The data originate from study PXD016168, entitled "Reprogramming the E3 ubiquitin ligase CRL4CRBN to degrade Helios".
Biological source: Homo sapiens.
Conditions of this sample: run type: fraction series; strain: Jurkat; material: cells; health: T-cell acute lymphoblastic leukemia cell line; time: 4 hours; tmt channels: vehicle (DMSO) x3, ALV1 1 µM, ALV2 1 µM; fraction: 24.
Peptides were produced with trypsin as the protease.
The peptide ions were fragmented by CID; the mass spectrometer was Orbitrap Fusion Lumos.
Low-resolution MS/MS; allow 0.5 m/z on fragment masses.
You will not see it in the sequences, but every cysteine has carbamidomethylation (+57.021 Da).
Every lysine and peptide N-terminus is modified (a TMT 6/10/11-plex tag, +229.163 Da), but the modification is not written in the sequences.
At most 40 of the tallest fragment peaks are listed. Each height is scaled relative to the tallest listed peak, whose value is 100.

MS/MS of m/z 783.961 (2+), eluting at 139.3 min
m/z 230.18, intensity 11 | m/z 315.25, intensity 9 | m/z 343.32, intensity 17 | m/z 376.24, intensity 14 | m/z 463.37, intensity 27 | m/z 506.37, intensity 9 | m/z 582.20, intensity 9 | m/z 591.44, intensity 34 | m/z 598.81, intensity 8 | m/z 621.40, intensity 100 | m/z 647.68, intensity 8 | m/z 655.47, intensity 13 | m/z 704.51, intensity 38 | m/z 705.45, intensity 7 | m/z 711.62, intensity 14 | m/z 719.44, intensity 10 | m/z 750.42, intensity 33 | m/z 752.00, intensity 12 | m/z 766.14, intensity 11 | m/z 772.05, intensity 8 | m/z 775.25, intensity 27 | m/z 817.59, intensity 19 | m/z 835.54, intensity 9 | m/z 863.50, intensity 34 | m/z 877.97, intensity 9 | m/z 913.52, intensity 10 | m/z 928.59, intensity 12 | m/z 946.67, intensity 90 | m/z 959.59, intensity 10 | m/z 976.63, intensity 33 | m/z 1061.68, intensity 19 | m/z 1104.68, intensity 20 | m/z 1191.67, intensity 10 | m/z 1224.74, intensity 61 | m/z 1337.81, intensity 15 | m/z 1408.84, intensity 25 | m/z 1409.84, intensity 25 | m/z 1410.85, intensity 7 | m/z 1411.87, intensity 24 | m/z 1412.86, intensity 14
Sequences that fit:
1. IYDEILQSK: 0.99
Calculated mass: 1565.9071 Da | Bond coverage: 8 of 8 | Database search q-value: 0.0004 | Organism: Homo sapiens | Precursor neutral mass: 1565.907 Da | Residues whose order the peaks leave open: none
Interpreted peaks:
| m/z | ion |
|---|---|
| 315.25 | a1 |
| 343.32 | b1 |
| 376.24 | y1 |
| 463.37 | y2 |
| 506.37 | b2 |
| 591.44 | y3 |
| 621.40 | b3 |
| 704.51 | y4 |
| 705.45 | y4 M+1 |
| 750.42 | b4 |
| 775.25 | precursor-18(2+) |
| 817.59 | y5 |
| 835.54 | a5 |
| 863.50 | b5 |
| 928.59 | y6-18 |
| 946.67 | y6 |
| 976.63 | b6 |
| 1061.68 | y7 |
| 1104.68 | b7 |
| 1191.67 | b8 |
| 1224.74 | y8 |